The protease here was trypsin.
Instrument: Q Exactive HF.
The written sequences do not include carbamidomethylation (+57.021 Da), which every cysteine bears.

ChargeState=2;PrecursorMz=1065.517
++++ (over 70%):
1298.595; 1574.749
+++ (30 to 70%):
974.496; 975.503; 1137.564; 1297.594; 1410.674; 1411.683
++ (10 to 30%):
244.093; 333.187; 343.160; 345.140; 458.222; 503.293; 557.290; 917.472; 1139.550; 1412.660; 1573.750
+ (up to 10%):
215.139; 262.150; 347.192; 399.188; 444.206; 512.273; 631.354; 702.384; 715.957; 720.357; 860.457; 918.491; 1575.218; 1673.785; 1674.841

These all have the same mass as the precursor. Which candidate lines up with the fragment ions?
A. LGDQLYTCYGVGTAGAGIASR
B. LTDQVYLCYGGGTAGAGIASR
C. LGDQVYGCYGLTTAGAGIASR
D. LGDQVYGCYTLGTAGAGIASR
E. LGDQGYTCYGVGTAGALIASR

LTDQVYLCYGGGTAGAGIASR, listed as B. The matched b and y ions number 6 for A, 16 for B, 5 for C, 6 for D and 2 for E.

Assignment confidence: high, 99%
Fragment annotation: y2 262.150 | y3 333.187 | y5 503.293 | y7 631.354 | y8 702.384 | y10 860.457 | y11 917.472 | y12 974.496 | y13 1137.564 | y14 1297.594 | y15 1410.674 | y16 1573.750 | b2 215.139 | b4 458.222 | b5 557.290 | b6 720.357 | internal DQ 244.093 | internal DQV 343.160 | internal TDQ 345.140 | internal TDQV 444.206 | y12 isotope 975.503 | y14 isotope 1298.595